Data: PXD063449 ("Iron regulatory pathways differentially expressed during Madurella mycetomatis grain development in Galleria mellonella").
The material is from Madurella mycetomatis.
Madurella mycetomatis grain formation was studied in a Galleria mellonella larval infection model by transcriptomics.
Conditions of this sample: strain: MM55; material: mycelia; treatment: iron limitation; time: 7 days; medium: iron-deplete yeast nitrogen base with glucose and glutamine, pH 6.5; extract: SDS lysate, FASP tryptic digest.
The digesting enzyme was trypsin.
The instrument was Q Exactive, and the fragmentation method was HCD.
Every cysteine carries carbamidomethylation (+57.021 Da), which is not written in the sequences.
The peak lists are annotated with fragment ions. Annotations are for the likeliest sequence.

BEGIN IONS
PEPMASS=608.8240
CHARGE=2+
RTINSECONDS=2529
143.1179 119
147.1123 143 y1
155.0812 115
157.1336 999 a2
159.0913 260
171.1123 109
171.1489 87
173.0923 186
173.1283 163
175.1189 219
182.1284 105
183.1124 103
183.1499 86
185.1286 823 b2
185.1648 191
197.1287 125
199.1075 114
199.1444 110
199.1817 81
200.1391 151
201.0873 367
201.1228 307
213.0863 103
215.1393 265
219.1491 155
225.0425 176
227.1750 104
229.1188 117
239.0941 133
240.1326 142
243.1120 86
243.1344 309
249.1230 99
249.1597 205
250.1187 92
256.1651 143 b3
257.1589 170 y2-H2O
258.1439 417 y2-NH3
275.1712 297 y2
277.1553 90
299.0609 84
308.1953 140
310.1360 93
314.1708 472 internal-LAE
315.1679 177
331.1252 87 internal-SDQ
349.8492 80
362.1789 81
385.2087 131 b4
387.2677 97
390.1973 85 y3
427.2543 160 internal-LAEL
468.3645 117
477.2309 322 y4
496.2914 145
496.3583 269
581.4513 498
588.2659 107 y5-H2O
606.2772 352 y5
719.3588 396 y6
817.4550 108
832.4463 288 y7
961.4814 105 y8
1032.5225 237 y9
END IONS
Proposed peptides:
#1 ALAELLESDQK: high, 99%
Precursor error: -1.0 ppm; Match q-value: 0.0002; From protein: Eukaryotic peptide chain release factor subunit 1 (MMYC01_202455, A0A175WAE8); Location: 136-146; Measured neutral mass: 1215.633 Da; Residues whose order the peaks leave open: A1-L2